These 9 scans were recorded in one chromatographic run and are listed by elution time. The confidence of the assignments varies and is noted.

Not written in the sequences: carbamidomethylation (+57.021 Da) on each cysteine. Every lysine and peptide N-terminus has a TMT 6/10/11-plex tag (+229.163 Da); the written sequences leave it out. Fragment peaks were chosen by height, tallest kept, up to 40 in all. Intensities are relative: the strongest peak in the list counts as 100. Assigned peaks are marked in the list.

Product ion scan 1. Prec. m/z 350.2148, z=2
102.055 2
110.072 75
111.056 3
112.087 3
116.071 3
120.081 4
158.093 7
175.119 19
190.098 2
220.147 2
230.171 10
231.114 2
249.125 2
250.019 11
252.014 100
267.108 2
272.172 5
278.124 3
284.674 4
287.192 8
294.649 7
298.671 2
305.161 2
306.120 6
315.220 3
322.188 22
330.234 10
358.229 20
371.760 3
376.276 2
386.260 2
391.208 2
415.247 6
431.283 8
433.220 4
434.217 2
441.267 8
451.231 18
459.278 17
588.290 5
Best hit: unassigned
Neutral mass: 698.415 Da

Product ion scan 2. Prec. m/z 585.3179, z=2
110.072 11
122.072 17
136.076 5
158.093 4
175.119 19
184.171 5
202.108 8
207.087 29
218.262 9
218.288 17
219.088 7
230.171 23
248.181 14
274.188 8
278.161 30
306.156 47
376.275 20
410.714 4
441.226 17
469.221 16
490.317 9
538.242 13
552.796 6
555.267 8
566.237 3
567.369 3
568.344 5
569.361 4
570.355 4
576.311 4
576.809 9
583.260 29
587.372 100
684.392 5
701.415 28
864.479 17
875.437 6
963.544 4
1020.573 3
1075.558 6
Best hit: none found
Neutral mass: 1168.621 Da

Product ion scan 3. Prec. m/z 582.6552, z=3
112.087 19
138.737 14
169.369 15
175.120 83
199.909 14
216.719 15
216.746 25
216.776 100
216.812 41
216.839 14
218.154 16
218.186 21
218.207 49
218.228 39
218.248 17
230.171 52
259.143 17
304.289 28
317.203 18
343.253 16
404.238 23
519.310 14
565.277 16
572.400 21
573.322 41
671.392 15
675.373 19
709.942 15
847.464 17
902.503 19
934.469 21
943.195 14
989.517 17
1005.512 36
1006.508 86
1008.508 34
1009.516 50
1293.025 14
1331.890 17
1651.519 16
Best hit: unidentified
Neutral mass: 1744.944 Da

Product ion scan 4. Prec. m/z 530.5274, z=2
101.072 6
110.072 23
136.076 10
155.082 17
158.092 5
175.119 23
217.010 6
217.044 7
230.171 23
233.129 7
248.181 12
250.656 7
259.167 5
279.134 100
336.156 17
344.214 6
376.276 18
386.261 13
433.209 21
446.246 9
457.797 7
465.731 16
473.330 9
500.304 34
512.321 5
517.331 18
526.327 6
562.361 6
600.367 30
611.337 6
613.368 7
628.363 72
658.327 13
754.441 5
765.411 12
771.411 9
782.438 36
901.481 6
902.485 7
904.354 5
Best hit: no peptide assigned
Neutral mass: 1059.040 Da

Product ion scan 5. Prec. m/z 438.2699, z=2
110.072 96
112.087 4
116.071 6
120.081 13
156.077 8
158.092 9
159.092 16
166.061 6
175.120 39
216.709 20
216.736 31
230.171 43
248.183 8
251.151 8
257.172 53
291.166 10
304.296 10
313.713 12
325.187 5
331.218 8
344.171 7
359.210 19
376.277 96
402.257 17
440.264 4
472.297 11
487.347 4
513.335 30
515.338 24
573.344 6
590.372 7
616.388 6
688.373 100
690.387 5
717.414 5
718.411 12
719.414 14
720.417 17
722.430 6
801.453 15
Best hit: no reliable match
Neutral mass: 874.525 Da

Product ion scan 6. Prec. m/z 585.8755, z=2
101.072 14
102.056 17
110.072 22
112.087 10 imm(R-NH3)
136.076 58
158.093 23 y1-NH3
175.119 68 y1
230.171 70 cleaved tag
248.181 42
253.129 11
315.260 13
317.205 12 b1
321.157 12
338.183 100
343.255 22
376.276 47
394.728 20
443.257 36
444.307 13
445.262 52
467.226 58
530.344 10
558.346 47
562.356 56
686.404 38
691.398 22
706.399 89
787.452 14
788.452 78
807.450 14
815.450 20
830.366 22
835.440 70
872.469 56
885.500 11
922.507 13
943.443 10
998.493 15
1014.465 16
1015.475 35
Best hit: STPLIIAAR
Confidence: 35%
Lower-ranked matches: something unlisted 65%
Neutral mass: 1169.736 Da
Apparently also in the isolation window: SQLQEGPPEWK (3+, m/z 586.33): y1 376.28, b2 445.26, b3 558.35, y2 562.36, b4 686.40, y3 691.40, y4 788.45, b5 815.45, b6 872.47, y5 885.50

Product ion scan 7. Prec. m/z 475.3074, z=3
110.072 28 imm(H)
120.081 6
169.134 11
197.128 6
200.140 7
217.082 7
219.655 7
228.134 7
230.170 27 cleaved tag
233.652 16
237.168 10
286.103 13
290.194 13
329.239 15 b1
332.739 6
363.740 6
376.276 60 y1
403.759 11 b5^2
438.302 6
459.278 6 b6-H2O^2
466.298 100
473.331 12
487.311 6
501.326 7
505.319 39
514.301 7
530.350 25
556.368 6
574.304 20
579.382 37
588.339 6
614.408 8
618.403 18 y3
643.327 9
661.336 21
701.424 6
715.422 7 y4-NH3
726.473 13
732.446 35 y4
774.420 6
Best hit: VLLHNEIK
Confidence: 45%
Lower-ranked matches: VLHLNEIK 15%; VLLHNIEK 10%; something unlisted 30%
Neutral mass: 1422.900 Da
Apparently also in the isolation window: SAADSISESVPVGPK (4+, m/z 476.27): y2 473.33, y3 530.35, b4 574.30, b5 661.34, y5 726.47, b6 774.42

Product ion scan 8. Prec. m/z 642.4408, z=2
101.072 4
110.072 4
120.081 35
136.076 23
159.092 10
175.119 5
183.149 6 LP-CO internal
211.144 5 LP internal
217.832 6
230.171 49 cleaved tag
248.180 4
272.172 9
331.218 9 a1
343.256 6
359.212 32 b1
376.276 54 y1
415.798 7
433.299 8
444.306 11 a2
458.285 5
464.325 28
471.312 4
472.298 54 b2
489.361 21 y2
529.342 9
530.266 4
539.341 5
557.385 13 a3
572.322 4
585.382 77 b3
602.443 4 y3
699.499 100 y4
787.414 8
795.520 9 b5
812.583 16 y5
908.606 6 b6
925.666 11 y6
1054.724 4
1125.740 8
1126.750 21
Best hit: ELLPIIK
Confidence: 85%
Lower-ranked matches: something unlisted 15%
Modifications: only the fixed ones | Formula: C56[13C]8H112N10[15N]2O14 | Neutral mass: 1282.867 Da

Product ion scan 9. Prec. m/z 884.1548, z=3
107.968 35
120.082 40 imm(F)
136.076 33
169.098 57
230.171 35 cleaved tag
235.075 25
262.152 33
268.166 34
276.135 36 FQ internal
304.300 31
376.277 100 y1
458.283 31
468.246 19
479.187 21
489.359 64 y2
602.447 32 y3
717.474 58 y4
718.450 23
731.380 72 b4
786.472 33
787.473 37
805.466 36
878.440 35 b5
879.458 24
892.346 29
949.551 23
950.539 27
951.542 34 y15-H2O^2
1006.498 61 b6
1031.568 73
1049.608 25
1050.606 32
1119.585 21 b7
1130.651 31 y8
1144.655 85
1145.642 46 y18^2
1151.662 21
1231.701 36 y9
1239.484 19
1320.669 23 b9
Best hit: MCPIFQISNVTGENLDLLK
Confidence: 99%
Modifications: only the fixed ones | Formula: C112[13C]8H198N26[15N]2O34S2 | Neutral mass: 2649.443 Da

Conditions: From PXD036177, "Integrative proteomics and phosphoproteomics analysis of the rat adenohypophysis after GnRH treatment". This sample is of Rattus norvegicus origin. Conditions of this sample: material: adenohypophysis; multiplexed conditions: negative control and GnRH (gonadorelin) treated. Digest: trypsin. The instrument was Q Exactive HF, and the fragmentation method was HCD.